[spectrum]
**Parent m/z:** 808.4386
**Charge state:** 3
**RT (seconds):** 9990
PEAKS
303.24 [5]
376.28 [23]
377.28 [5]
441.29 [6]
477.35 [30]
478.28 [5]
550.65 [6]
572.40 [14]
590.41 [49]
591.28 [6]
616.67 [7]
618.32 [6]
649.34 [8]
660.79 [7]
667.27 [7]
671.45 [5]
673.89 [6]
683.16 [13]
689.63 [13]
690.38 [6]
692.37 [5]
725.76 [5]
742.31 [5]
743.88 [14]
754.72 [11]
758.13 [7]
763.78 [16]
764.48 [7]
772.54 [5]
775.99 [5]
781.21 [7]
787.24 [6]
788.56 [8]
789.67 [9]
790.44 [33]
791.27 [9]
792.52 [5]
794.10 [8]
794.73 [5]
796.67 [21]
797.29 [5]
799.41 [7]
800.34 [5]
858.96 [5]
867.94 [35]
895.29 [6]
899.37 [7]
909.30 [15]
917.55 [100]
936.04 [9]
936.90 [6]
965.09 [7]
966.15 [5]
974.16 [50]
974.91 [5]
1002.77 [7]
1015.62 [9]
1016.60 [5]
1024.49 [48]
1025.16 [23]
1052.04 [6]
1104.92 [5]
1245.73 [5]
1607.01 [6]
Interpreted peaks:
- b16 2+, 917.55
- b17 2+, 974.16
- y3, 590.41
- b18 2+, 1024.49
- b15 2+, 867.94
- y2, 477.35
- y1, 376.28
- b16-NH3 2+, 909.30
- y3-H2O, 572.40
- y4, 689.63
- b18-H2O 2+, 1015.62
- y3 13C, 591.28
- y2 13C, 478.28
- b15-H2O 2+, 858.96
- y1 13C, 377.28
- y4-H2O, 671.45
Peptide call: NDSSFLSTLHEVYLQVLTK[+229.1629], 90%
Modifications: a TMT 6/10/11-plex tag on K19
Monoisotopic mass: 2422.2947 Da
Precursor error: -0.3 ppm
Matched intensity: 52%
Bonds covered: 4 of 18
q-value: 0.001
Measured neutral mass: 2422.294 Da
Order taken from the database: N1-Q15

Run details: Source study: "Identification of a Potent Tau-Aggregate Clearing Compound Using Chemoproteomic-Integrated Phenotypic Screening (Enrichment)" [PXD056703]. The sample comes from Homo sapiens. Sample conditions: strain: SH-SY5Y; material: cell lysate; extract: streptavidin enrichment of probe-labelled proteins. The protease used was trypsin. Mass spectrometer: Orbitrap Fusion Lumos. Fragmentation method: CID. Fragment m/z values are accurate only to about 0.5.